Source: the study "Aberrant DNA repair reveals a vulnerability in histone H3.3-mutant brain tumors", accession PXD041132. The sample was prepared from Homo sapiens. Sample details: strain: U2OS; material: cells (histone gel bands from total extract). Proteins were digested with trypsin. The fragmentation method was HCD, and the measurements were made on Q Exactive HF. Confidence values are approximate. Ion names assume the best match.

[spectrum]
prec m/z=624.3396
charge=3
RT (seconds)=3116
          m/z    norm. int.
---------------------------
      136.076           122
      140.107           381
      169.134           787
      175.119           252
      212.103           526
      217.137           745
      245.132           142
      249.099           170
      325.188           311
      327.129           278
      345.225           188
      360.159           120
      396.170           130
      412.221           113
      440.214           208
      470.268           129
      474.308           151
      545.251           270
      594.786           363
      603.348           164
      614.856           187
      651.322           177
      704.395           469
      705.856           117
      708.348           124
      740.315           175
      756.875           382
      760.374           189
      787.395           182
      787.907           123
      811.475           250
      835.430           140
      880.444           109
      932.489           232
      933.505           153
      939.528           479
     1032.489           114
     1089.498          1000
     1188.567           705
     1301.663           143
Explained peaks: 175.119 -> y1; 470.268 -> b7^2+; 474.308 -> y4; 603.348 -> y5; 704.395 -> y6; 811.475 -> b6; 835.430 -> y7; 932.489 -> y8; 939.528 -> b7
What it could be:
* LK(+56.03)ERLDQPMTEIVSR	80%